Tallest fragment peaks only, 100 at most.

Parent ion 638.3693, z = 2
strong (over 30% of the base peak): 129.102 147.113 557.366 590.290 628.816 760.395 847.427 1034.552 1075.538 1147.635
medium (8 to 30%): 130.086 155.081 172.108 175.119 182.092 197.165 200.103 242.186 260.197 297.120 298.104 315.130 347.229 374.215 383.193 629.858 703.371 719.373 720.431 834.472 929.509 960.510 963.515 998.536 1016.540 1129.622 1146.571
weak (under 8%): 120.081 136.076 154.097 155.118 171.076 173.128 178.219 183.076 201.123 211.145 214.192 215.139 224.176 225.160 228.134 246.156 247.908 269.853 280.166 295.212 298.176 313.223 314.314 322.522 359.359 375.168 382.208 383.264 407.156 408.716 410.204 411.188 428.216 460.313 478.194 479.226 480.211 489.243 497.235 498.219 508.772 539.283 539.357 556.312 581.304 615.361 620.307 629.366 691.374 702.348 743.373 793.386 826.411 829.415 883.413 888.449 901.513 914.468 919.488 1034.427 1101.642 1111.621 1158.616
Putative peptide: KLAENYPISIK - 99%
Modified residues: none
Calculated mass: 1274.7234 Da
Matched intensity: 53%
Bond coverage: 10 of 10
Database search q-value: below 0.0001
From protein: Imidazolonepropionase (hutI, A5FB49)
Location: 166-176
Observed mass: 1274.724 Da
Residues whose order the peaks leave open: none
Fragment annotation:
ion	m/z
y1+	147.113
y2+	260.197
y3+	347.229
y4+	460.313
y5+	557.366
y6+	720.431
y7+	834.472
y8+	963.515
y9+	1034.552
y10+	1147.635
b2+	242.186
b3+	313.223
b5+	556.312
b6+	719.373
b7++	408.716
b8+	929.509
b9+	1016.540
b9++	508.772
b10+	1129.622
y1-H2O+	129.102
y1-NH3+	130.086
y5-H2O+	539.357
b2-H2O+	224.176
b2-NH3+	225.160
b3-H2O+	295.212
b5-NH3+	539.283
b6-NH3+	702.348
b9-H2O+	998.536
b10-H2O+	1111.621
a2+	214.192
a6+	691.374
a8+	901.513
parent-H2O++	629.366
parent-NH3++	629.858
internal-PIS-H2O	280.166
internal-AEN-H2O	297.120
internal-PIS	298.176
internal-AEN	315.130
internal-NYP	375.168
internal-ENY	407.156
internal-LAEN	428.216
internal-AENY	478.194
imm. Y	136.076

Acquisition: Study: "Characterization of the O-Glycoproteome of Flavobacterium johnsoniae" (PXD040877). Origin (species): Flavobacterium johnsoniae UW101. Proteins were subjected to digestion with trypsin. The mass spectrometer used for acquisition was Orbitrap Fusion Lumos.